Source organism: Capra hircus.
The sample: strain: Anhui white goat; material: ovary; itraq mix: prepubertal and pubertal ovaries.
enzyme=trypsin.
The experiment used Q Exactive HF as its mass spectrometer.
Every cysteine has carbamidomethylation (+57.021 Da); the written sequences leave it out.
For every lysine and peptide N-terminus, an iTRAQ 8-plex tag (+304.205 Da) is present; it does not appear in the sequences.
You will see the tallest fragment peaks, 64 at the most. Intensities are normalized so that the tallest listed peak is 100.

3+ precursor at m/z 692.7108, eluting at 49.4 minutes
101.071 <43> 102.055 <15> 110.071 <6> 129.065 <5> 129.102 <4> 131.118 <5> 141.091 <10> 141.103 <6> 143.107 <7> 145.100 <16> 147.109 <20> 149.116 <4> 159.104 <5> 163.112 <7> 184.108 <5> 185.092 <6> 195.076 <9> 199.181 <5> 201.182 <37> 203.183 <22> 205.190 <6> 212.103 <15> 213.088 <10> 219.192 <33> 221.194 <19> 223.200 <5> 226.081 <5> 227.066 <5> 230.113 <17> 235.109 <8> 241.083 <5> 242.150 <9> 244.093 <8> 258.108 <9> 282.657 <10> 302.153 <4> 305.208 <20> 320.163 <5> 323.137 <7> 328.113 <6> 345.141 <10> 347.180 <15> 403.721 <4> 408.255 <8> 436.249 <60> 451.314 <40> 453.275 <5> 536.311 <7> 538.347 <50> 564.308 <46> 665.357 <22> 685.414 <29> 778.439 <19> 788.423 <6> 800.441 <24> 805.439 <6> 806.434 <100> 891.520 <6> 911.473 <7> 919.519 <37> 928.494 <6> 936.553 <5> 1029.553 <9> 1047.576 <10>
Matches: {"MQELLQTQDFSK": "very strong"}
Formula: C77[13C]14H150N22[15N]2O28S; Calculated monoisotopic mass: 2075.1182 Da; Intensity explained: 64%; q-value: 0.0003; Observed mass: 2075.111 Da
Identified fragments: Q immonium (101.071), E immonium (102.055), internal QT-H2O (212.103), internal QT (230.113), internal FS (235.109), internal LQ (242.150), internal QD (244.093), internal QE (258.108), internal TQD (345.141), a1 (408.255), b1 (436.249), y1 (451.314), a2 (536.311), y2 (538.347), b2 (564.308), a3 (665.357), y3 (685.414), a4 (778.439), b4-H2O (788.423), y4 (800.441), b4 (806.434), a5 (891.520), y5-NH3 (911.473), b5 (919.519), y5 (928.494), y6 (1029.553), b6 (1047.576)